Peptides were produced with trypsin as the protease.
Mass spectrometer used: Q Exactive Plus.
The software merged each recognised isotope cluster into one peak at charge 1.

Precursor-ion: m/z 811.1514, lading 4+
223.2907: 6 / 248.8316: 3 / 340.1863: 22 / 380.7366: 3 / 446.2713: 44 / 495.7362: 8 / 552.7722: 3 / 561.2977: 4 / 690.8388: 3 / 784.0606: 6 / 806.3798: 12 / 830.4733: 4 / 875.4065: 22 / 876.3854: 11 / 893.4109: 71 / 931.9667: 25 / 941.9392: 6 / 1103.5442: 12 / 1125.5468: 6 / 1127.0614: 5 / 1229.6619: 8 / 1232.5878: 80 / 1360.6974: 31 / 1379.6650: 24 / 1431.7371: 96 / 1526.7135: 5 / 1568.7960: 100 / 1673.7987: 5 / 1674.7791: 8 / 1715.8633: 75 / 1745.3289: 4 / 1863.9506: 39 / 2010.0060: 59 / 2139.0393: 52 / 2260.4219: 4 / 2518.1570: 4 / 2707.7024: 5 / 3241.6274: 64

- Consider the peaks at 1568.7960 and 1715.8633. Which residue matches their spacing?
  Between the peaks lies a gap of 147.0673, matching phenylalanine (F), for which the residue mass is 147.0684.

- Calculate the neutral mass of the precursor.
  Take the m/z, subtract 1.00728, multiply what remains by 4, and you get 3240.576 Da.

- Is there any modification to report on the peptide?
  Negative.

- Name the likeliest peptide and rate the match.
  SNYRDGLSPLEFFFHAMGGREGLVDTAVR, near certain, 99%

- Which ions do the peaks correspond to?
  1568.7960 [y15], 1431.7371 [y14], 1232.5878 [b11], 1715.8633 [y16], 893.4109 [b8], 2010.0060 [y18], 2139.0393 [y19], 446.2713 [y4], 1360.6974 [y13], 931.9667 [y17++], 1379.6650 [b12], 340.1863 [internal PLE], 875.4065 [b8-H2O], 806.3798 [b7], 1103.5442 [b10], 876.3854 [b8-NH3], 495.7362 [b9++], 1229.6619 [y12], 1526.7135 [b13], 1673.7987 [b14], 830.4733 [y8], 561.2977 [y5]

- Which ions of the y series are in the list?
  y4, y5, y8, y12, y13, y14, y15, y16, y17, y18 and y19.